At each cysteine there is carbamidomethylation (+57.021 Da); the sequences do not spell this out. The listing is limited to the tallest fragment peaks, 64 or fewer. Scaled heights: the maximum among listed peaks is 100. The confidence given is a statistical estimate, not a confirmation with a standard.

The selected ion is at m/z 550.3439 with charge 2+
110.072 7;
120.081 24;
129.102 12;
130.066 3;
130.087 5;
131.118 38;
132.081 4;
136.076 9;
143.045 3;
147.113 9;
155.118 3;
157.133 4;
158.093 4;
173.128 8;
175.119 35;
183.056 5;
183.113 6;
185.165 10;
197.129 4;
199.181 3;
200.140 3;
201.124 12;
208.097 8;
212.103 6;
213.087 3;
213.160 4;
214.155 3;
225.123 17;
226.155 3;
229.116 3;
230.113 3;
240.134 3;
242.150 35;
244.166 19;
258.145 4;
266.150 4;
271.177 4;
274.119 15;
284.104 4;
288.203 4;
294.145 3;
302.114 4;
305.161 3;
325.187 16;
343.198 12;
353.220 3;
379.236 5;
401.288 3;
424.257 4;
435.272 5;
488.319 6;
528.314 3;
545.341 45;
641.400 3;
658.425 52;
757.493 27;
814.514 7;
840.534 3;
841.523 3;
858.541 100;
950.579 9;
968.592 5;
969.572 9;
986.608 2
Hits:
- LQTVLGSLLR | 99%
Molecular formula: C49H90N14O14
Theoretical neutral mass: 1098.6761 Da
Error: -2.6 ppm
Explained intensity: 66%
Cleavages seen: 9 of 9
Organism: Spodoptera frugiperda
Precursor neutral mass: 1098.673 Da
Residues whose order the peaks leave open: none
Labelled peaks:
858.541  y(8)
658.425  y(6)
545.341  y(5)
175.119  y(1)
242.150  b(2)
757.493  y(7)
225.123  b(2)-NH3
325.187  b(3)-H2O
201.124  int. TV
343.198  b(3)
185.165  int. VL-CO
969.572  y(9)-NH3
173.128  int. TV-CO
488.319  y(4)
183.113  int. TV-H2O
212.103  int. QT-H2O
968.592  y(9)-H2O
271.177  y(2)-NH3
258.145  int. LGS
213.160  int. VL
288.203  y(2)
158.093  y(1)-NH3
424.257  b(4)-H2O
240.134  int. LGS-H2O
230.113  int. QT
840.534  y(8)-H2O
214.155  a(2)
528.314  y(5)-NH3
641.400  y(6)-NH3
401.288  y(3)
986.608  y(9)

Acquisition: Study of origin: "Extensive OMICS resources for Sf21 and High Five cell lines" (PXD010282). Species in the dataset: Spodoptera frugiperda and Trichoplusia ni. Experimental condition: strain: Sf21; material: cells; extract: tryptic peptides, high pH reversed-phase prefractionated; method: MaxQuant Andromeda peak list, HCD FTMS. The enzyme used for digestion was trypsin. Where isotope peaks gave a fragment's charge, it was converted to its singly charged m/z.